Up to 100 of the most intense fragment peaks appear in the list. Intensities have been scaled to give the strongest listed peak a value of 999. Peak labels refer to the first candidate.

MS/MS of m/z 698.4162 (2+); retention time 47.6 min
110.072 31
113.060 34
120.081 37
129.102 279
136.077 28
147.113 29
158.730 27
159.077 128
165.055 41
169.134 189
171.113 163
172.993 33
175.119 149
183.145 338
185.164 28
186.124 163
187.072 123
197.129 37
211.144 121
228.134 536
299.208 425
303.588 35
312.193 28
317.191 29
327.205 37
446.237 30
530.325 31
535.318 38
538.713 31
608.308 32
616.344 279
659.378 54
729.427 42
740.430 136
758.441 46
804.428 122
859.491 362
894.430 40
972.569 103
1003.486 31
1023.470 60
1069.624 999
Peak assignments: 175.119 y1+; 530.325 y4+; 659.378 y5+; 758.441 y6+; 859.491 y7+; 972.569 y8+; 1069.624 y9+; 535.318 y9++; 171.113 b2+; 228.134 b3+; 327.205 b4+; 740.430 y6-H2O+; 299.208 a4+; 169.134 internal VP-CO; 197.129 internal VP; 211.144 internal PI; 312.193 internal PIT
Assignment: IGGVPITVEEILR
Match confidence: 0.99
Formula: C63H110N16O19
Monoisotopic mass: 1394.8133 Da
Precursor error: +3.2 ppm
Source protein: 2-oxoglutarate synthase subunit KorA (PF1768, Q8U049)
Taxon: Pyrococcus furiosus
Measured neutral mass: 1394.818 Da

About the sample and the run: The sample material stems from Pyrococcus furiosus. Sample conditions: material: His-tag affinity eluate from cell lysate; genotype: His-tagged rpoD (RNA polymerase subunit D); treatment: pulldown bait: His-tagged RNA polymerase; time: 12 hours growth; medium: half-strength SME with yeast extract, peptone, pyruvate; setting: 95 °C, anaerobic. Protease used: trypsin. Note that the instrument was Q Exactive HF.